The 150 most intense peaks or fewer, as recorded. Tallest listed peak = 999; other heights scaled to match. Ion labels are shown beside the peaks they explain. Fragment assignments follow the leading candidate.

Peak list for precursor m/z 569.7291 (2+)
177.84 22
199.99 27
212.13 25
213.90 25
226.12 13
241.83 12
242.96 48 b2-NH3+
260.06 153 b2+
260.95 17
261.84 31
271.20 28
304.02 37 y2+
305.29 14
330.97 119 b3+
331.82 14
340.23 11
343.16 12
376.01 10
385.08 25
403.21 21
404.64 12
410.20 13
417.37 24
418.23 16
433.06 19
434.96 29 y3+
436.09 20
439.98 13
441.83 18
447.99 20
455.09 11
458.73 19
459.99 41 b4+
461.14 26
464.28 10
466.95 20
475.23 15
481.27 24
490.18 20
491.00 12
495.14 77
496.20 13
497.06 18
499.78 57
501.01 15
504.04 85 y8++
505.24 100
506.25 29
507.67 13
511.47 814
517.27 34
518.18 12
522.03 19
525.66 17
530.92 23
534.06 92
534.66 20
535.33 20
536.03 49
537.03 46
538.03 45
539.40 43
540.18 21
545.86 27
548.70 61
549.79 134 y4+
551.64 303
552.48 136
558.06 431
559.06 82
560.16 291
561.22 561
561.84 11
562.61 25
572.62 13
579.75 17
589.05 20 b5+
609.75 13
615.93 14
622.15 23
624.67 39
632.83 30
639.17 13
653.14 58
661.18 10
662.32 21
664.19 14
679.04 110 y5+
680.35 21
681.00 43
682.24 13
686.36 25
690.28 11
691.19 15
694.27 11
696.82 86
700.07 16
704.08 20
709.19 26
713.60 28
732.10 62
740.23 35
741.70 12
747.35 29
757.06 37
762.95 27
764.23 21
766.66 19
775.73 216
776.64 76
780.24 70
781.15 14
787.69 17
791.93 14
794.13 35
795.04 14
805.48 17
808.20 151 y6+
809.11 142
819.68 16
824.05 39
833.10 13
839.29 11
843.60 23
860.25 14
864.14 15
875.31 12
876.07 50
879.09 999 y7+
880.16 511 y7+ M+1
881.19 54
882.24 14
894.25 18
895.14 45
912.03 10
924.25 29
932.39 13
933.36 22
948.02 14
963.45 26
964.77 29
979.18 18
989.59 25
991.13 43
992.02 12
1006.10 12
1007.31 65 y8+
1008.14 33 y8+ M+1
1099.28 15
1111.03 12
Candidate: MQAEEDMER - firm
Modifications: none
Theoretical neutral mass: 1137.4431 Da
Explained intensity: 29%
Cleavages seen: 7 of 8
Protein match: Hypoxanthine phosphoribosyltransferase (KP509_14G049700, A0A8T2TCS3)
Precursor neutral mass: 1137.444 Da

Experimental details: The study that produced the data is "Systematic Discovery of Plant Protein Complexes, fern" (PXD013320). Sample origin: Ceratopteris richardii. Conditions of this sample: run type: fraction series; material: frond extract; extract: native extract, size exclusion chromatography. The protease here was trypsin. Analysis was carried out on Orbitrap Fusion. Fragment m/z values are accurate only to about 0.5.